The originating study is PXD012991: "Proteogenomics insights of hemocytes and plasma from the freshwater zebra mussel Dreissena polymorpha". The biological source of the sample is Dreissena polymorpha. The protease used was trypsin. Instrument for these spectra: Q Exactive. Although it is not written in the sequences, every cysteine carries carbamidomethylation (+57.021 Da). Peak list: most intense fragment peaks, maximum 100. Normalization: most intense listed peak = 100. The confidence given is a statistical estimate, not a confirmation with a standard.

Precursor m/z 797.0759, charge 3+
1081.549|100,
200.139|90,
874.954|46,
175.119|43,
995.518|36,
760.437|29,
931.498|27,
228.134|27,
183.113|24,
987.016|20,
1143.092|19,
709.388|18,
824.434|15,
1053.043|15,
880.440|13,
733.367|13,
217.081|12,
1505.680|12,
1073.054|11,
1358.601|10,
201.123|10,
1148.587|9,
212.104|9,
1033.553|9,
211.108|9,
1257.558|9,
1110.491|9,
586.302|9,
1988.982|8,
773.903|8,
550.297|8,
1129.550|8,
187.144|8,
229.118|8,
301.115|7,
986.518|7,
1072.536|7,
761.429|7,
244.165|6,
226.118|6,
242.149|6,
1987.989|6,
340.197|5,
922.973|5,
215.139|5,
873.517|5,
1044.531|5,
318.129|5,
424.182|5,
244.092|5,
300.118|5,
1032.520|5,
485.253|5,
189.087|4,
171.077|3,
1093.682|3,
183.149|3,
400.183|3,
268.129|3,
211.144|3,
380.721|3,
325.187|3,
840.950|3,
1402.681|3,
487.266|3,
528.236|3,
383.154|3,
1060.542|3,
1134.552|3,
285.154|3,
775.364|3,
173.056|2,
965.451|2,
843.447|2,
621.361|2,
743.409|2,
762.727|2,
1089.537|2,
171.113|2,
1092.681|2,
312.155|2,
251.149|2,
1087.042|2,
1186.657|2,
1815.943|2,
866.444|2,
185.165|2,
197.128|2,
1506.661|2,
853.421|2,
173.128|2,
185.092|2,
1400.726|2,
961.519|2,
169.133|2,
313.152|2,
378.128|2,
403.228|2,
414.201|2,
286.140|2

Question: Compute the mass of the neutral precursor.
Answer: Multiplying (m/z − 1.00728) by 3 gives a neutral mass of 2388.206 Da.

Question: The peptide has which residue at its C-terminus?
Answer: Arginine, written R.

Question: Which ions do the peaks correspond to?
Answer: [(171.11, "int. LG"), (173.06, "int. GD"), (175.12, "y1+"), (183.15, "int. LP-CO"), (187.14, "int. LT-CO"), (197.13, "int. LT-H2O"), (200.14, "a2+"), (201.12, "int. LD-CO"), (211.11, "b2-NH3+"), (211.14, "int. LP"), (215.14, "int. LT"), (228.13, "b2+"), (229.12, "int. LD"), (242.15, "int. QL"), (244.09, "int. DQ"), (268.13, "b3-NH3+"), (285.15, "b3+"), (286.14, "int. LGD"), (301.12, "int. GDQ"), (380.72, "y6++"), (383.15, "b4-NH3+"), (400.18, "b4+"), (403.23, "y3+"), (414.20, "int. LGDQ"), (528.24, "b5+"), (550.30, "y4+"), (709.39, "y11++"), (743.41, "y6-NH3+"), (760.44, "y6+"), (773.90, "y12++"), (824.43, "y13++"), (866.44, "y14-NH3++"), (873.52, "y7+"), (874.95, "y14++"), (922.97, "y15-NH3++"), (931.50, "y15++"), (986.52, "y16-H2O++"), (987.02, "y16-NH3++"), (995.52, "y16++"), (1033.55, "y8+"), (1044.53, "y17-NH3++"), (1053.04, "y17++"), (1072.54, "y18-H2O++"), (1073.05, "y18-NH3++"), (1081.55, "y18++"), (1148.59, "y9+"), (1400.73, "y11-NH3+")]

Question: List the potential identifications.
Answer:
  NLGDQLTTELRDCLPIFLDR 0.99

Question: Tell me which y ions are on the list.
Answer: y1, y3, y4, y6, y7, y8, y9, y11, y12, y13, y14, y15, y16, y17 and y18.

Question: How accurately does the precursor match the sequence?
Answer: With a calculated m/z of 797.0775, the error comes to -2.0 ppm.

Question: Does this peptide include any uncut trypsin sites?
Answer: 1 in total, after R11.

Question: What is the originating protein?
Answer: Uncharacterized protein (DPMN_021263, A0A9D4NNU3), residues 4 to 23.